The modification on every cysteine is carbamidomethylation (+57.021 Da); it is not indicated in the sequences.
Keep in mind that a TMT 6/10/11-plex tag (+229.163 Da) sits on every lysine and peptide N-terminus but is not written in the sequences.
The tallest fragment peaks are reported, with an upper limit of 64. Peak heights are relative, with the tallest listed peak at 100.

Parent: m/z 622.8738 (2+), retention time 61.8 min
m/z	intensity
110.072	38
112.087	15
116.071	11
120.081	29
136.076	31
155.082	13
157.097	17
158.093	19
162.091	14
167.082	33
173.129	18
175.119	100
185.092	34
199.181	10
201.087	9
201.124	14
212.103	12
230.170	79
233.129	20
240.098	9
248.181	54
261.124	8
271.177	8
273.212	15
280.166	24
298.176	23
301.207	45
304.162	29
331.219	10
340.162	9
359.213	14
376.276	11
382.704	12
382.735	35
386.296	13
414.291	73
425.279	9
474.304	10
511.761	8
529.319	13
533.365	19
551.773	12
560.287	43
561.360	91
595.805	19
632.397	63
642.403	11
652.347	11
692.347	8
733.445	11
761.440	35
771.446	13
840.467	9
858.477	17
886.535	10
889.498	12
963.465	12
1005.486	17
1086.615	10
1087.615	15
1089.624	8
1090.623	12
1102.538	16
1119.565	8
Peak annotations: R-NH3 immonium 112.087; y1-NH3 158.093; y1 175.119; whole tag 230.170; y2-NH3 271.177; a1 331.219; b1 359.213; y4 474.304; b3 529.319; b4 642.403; b5 771.446; b6-H2O 840.467; b6 858.477; y8 886.535
What it could be:
#1 ELGLESVLR	secure, 99%
Mods: only the fixed ones
Explained intensity: 23%
Bonds covered: 6 of 8
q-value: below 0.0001
Source protein: DUF3038 domain-containing protein (Synpcc7942_2455, Q31KD4)
Location: 70-78
Observed mass: 1243.733 Da
Residues whose order the peaks leave open: L2-G3, V7-L8

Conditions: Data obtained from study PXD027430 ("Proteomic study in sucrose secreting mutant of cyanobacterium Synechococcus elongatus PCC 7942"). In terms of species, the sample is from Synechococcus elongatus PCC 7942 = FACHB-805. Sample conditions: strain: PCC 7942. The proteins had been digested by trypsin. Instrument for these spectra: Q Exactive HF.